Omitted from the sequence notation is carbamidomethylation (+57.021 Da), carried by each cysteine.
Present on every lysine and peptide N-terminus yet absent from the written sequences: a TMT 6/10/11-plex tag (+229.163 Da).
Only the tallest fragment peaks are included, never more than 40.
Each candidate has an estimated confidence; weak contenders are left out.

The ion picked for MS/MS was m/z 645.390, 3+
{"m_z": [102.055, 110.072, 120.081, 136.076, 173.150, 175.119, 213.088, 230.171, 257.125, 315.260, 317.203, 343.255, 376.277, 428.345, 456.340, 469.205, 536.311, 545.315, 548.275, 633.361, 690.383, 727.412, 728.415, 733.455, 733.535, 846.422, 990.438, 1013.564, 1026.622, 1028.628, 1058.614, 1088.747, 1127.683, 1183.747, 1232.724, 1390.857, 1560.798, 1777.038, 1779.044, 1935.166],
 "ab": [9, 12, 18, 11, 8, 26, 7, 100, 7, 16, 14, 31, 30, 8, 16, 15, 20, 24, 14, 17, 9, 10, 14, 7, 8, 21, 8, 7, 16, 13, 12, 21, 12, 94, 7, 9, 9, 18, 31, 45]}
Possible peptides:
1. SIDWDLLEKK | 99%
Chemical formula: C81[13C]12H151N16[15N]3O24
Monoisotopic mass: 1933.1493 Da
Explained intensity: 29%
Cleavages seen: 5 of 9
Source protein: Protein kinase C zeta type (PRKCZ, Q05513)
Residues whose order the peaks leave open: I2-D3, W4-D5, L6-E8
Assignments: 102.055 [imm E], 230.171 [whole tag], 317.203 [b_1+], 376.277 [y_1+], 545.315 [b_3+], 733.535 [y_2+], 846.422 [b_5+], 1088.747 [y_5+]

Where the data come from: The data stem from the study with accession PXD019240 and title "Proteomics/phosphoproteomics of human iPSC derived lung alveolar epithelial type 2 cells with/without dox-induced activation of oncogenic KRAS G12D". Origin (species): Homo sapiens. Conditions of this sample: strain: iPSC line with NKX2-1 GFP and SFTPC tdTomato reporters; material: iPSC-derived alveolar epithelial type 2 cells; genotype: doxycycline-inducible KRAS G12D in AAVS1; extract: whole proteome; tmt mix: doxycycline vs vehicle. Protein cleavage by trypsin. Instrument used: Q Exactive HF-X. Note that fragments of known charge are reported as if singly charged.